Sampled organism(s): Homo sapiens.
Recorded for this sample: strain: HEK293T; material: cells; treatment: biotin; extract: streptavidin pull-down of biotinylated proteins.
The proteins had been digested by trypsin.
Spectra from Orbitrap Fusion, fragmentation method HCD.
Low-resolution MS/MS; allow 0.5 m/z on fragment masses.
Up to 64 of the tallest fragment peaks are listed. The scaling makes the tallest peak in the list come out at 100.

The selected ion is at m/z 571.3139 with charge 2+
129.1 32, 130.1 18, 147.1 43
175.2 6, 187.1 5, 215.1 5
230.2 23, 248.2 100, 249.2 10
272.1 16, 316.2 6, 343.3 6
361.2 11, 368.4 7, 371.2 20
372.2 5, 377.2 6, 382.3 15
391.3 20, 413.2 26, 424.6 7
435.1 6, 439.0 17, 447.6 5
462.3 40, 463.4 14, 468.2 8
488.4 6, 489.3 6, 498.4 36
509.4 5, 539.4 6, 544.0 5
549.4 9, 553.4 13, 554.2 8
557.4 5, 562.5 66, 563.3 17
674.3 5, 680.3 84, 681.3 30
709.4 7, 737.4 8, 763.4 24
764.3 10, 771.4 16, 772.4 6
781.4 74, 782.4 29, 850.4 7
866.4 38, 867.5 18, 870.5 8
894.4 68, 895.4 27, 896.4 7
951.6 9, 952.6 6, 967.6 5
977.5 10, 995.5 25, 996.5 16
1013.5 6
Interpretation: RDVPPDTITK, high
Modifications: none; Elemental formula: C49H84N14O17; Mass error: -0.6 ppm; Matched intensity: 73%; Backbone bonds with an ion: 7 of 9; Protein match: Leucine-rich repeat-containing protein 7 (LRRC7, Q96NW7); Location: 1362-1371; Taxon: Homo sapiens; Precursor neutral mass: 1140.613 Da; Order taken from the database: R1-D2, P5-D6
Explained peaks: 147.1 -> y_1, 248.2 -> y_2, 361.2 -> y_3, 462.3 -> y_4, 674.3 -> y_6, 771.4 -> y_7, 870.5 -> y_8, 272.1 -> b_2, 371.2 -> b_3, 468.2 -> b_4, 680.3 -> b_6, 781.4 -> b_7, 391.3 -> b_7^2, 894.4 -> b_8, 995.5 -> b_9, 498.4 -> b_9^2, 230.2 -> y_2-H2O, 763.4 -> b_7-H2O, 977.5 -> b_9-H2O, 129.1 -> a_1, 562.5 -> prec-H2O^2, 563.3 -> prec-NH3^2, 372.2 -> b_3 M+1, 463.4 -> y_4 M+1, 681.3 -> b_6 M+1, 772.4 -> y_7 M+1, 782.4 -> b_7 M+1, 895.4 -> b_8 M+1, 996.5 -> b_9 M+1